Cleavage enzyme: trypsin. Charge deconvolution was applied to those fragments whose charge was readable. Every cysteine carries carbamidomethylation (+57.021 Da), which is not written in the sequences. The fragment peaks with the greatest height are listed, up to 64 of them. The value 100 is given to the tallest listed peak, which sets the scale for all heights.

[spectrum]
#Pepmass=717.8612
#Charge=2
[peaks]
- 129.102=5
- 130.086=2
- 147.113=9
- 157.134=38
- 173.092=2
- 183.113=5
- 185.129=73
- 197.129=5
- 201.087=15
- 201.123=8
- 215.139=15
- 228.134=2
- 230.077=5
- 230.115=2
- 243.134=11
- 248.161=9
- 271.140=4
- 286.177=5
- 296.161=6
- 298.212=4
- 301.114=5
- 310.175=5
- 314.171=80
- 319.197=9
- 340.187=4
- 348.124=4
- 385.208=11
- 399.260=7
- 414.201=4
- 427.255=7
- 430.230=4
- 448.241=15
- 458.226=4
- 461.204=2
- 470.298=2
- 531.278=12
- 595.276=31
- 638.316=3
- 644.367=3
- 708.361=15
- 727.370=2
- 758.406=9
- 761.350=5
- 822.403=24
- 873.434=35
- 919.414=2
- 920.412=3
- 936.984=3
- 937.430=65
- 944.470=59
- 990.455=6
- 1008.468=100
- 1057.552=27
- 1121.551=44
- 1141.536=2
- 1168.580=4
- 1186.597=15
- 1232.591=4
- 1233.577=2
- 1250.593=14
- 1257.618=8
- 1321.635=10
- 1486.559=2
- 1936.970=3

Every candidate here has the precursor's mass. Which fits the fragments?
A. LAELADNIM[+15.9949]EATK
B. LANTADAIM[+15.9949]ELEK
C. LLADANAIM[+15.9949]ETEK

LAELADNIM[+15.9949]EATK, candidate A. Matched b and y ions by option: 15 for A, 4 for B and 3 for C.

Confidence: 0.99
Fragment annotation: 1008.47 is y9; 314.17 is b3; 185.13 is b2; 937.43 is y8; 944.47 is y9-64; 1121.55 is y10; 157.13 is a2; 873.43 is y8-64; 595.28 is y5; 1057.55 is y10-64; 822.40 is y7; 215.14 is int(EL-28); 201.09 is int(AE); 448.24 is y4; 708.36 is y6; 1186.60 is y11-64; 1250.59 is y11; 531.28 is y5-64; 385.21 is int(AELA); 243.13 is int(EL); 1321.64 is y12; 147.11 is y1; 758.41 is y7-64; 248.16 is y2; 319.20 is y3; 399.26 is a4; 427.26 is b4; 296.16 is b3-18; 990.46 is y9-18; 129.10 is y1-18; 301.11 is int(ADN); 286.18 is a3; 230.08 is int(DN); 414.20 is int(LADN); 430.23 is y4-18; 348.12 is int(M[+15.9949]EA); 1232.59 is y11-18; 920.41 is y8-17; 228.13 is int(NI); 173.09 is int(AT); 461.20 is int(IM[+15.9949]EA); 1233.58 is y11-17; 919.41 is y8-18; 130.09 is y1-17